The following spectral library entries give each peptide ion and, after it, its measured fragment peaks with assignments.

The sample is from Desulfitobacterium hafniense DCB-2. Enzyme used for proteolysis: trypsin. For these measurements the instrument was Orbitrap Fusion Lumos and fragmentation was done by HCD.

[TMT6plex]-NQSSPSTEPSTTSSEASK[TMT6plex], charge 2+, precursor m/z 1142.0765
(107.014 6%)
(125.938 5%)
(138.075 5%)
(145.641 5%)
(152.761 5%)
(167.117 6%)
(171.924 6%)
(173.150 6%)
(178.253 100%)
(179.804 6%)
(185.092 10%) (internal SP)
(188.167 7%)
(193.803 6%)
(194.499 5%)
(214.088 6%)
(230.171 87%) (tag ion)
(230.178 8%)
(268.130 8%)
(273.151 7%)
(312.729 6%)
(316.220 9%) (a1)
(319.682 6%)
(344.215 47%) (b1)
(357.429 6%)
(361.241 7%)
(368.453 7%)
(376.278 26%) (y1)
(390.912 7%)
(415.185 7%) (internal PSTE)
(444.279 10%) (a2)
(463.310 23%) (y2)
(472.274 39%) (b2)
(476.148 8%)
(531.311 19%) (a3)
(534.347 27%) (y3)
(559.306 43%) (b3)
(601.314 7%)
(618.344 29%) (a4)
(628.328 9%) (b4-H2O)
(646.339 44%) (b4)
(661.948 8%)
(663.391 9%) (y4)
(748.729 7%)
(750.420 11%) (y5)
(751.422 13%)
(757.965 8%)
(803.434 9%)
(830.423 13%) (b6)
(837.455 12%) (y6)
(883.031 8%)
(895.450 8%)
(931.472 10%) (b7)
(934.374 8%)
(938.501 11%) (y7)
(1032.520 12%) (a8)
(1040.552 11%)
(1060.514 32%) (b8)
(1126.580 11%) (y9)
(1205.630 9%) (y10-H2O)
(1223.635 46%) (y10)
(1224.636 50%) (y10 isotope)
(1312.966 8%)
(1474.526 8%)
(1638.808 11%)
Match probability: 99%

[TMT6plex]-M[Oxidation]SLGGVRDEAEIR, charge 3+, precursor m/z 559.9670
(112.087 2%) (immonium R-NH3)
(115.087 2%)
(116.071 1%)
(156.114 2%)
(158.093 4%) (y1-NH3)
(175.120 15%) (y1)
(178.253 4%)
(203.184 1%)
(230.171 5%) (tag ion)
(260.206 2%)
(271.177 3%) (y2-NH3)
(288.204 33%) (y2)
(346.230 3%)
(374.225 2%)
(400.241 3%) (b2-CH4SO)
(450.779 1%)
(451.280 2%)
(464.240 1%) (b2)
(488.284 5%) (y4)
(499.287 3%)
(513.326 1%) (b3-CH4SO)
(515.608 2%)
(524.292 3%)
(529.960 2%)
(532.309 2%)
(532.964 2%)
(538.634 31%) (p-CH4SO+++)
(538.968 100%)
(549.811 2%)
(555.293 4%)
(563.808 5%)
(570.347 3%) (b4-CH4SO)
(578.293 4%)
(578.794 4%)
(599.324 5%)
(607.830 6%) (y11++)
(608.331 7%) (y11++ isotope)
(617.327 6%) (y5)
(627.368 9%) (b5-CH4SO)
(649.851 10%)
(650.352 12%)
(651.346 4%) (y12++)
(651.847 6%) (y12++ isotope)
(655.330 3%)
(655.832 4%)
(663.848 19%)
(664.350 31%)
(679.351 1%)
(691.368 2%) (b5)
(693.366 2%)
(695.847 3%) (b11++)
(696.348 4%)
(706.895 2%)
(720.377 1%)
(720.889 2%)
(726.437 2%) (b6-CH4SO)
(728.383 4%)
(728.884 12%)
(732.354 6%) (y6)
(871.428 4%) (y7-NH3)
(1027.517 1%) (y9-NH3)
(1084.539 3%) (y10-NH3)
(1141.567 2%)
(1169.560 3%)
Match probability: 99%

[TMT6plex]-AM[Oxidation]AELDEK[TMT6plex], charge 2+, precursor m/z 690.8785
(173.150 2%)
(176.160 2%)
(178.254 3%)
(186.153 2%)
(188.160 2%)
(203.184 1%)
(230.171 32%) (tag ion)
(230.178 2%)
(273.213 11%) (a1)
(274.221 3%)
(284.125 1%)
(301.208 12%) (b1)
(356.251 2%)
(376.277 12%) (y1)
(384.246 6%) (b2-CH4SO)
(401.272 1%)
(427.288 2%)
(448.245 2%) (b2)
(455.283 4%) (b3-CH4SO)
(487.309 2%) (y2-H2O)
(505.320 23%) (y2)
(519.282 1%) (b3)
(530.316 1%)
(556.332 3%)
(584.326 11%) (b4-CH4SO)
(615.861 10%)
(620.347 7%) (y3)
(623.840 2%)
(645.367 1%)
(648.324 3%) (b4)
(649.874 2%)
(658.879 100%) (p-CH4SO++)
(669.416 2%)
(674.358 2%)
(683.367 5%)
(697.411 5%) (b5-CH4SO)
(733.432 8%) (y4)
(761.409 1%) (b5)
(787.443 1%)
(812.438 20%) (b6-CH4SO)
(844.465 1%) (y5-H2O)
(862.475 5%) (y5)
(876.436 3%) (b6)
(913.486 2%)
(931.496 4%)
(933.512 11%) (y6)
(941.481 6%) (b7-CH4SO)
(959.491 5%)
(988.518 2%)
(990.534 2%)
(1016.549 11%) (y7-CH4SO)
(1059.555 3%)
(1087.587 7%)
(1141.604 3%)
(1144.613 2%)
(1158.626 19%)
(1159.624 21%)
(1161.633 16%)
(1162.631 16%)
(1208.604 1%)
(1222.625 2%)
(1223.621 2%)
(1225.633 2%)
(1226.630 2%)
Match probability: 99%

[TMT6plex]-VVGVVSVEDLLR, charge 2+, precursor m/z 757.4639
(116.071 3%)
(156.114 5%)
(158.093 8%) (y1-NH3)
(159.113 6%) (internal VS-CO)
(173.150 4%)
(175.119 58%) (y1)
(178.253 7%)
(186.154 6%)
(187.108 6%) (internal VS)
(188.160 6%)
(199.181 7%) (internal LL-CO)
(227.176 4%) (internal LL)
(229.119 5%) (internal VE)
(230.171 100%) (tag ion)
(245.078 5%) (internal ED)
(256.166 10%) (internal VGV)
(271.177 13%) (y2-NH3)
(288.204 8%) (y2)
(301.245 50%) (a1)
(325.188 7%)
(327.240 3%)
(329.240 71%) (b1)
(344.146 5%) (internal VED)
(355.235 4%) (internal VGVV)
(358.162 3%) (internal EDL)
(376.749 8%)
(384.262 6%) (y3-NH3)
(385.754 4%)
(400.314 7%) (a2)
(401.288 89%) (y3)
(424.257 6%)
(426.282 4%)
(428.309 28%) (b2)
(431.179 8%) (internal SVED)
(485.331 37%) (b3)
(499.289 6%) (y4-NH3)
(516.316 24%) (y4)
(530.247 4%)
(544.263 3%)
(556.404 15%) (a4)
(584.399 50%) (b4)
(655.473 4%) (a5)
(683.468 38%) (b5)
(744.427 6%) (y6)
(748.458 6%) (p-H2O++)
(752.490 18%) (b6-H2O)
(770.500 31%) (b6)
(831.459 17%) (y7)
(851.558 9%) (b7-H2O)
(869.569 6%) (b7)
(930.528 25%) (y8)
(998.611 10%) (b8)
(1029.596 11%) (y9)
(1086.618 62%) (y10)
(1113.638 61%) (b9)
(1167.676 6%) (y11-H2O)
(1185.686 91%) (y11)
(1226.722 9%) (b10)
(1284.754 25%)
(1338.768 7%)
(1341.778 8%)
(1355.791 45%)
(1356.791 54%)
(1358.801 51%)
Match probability: 99%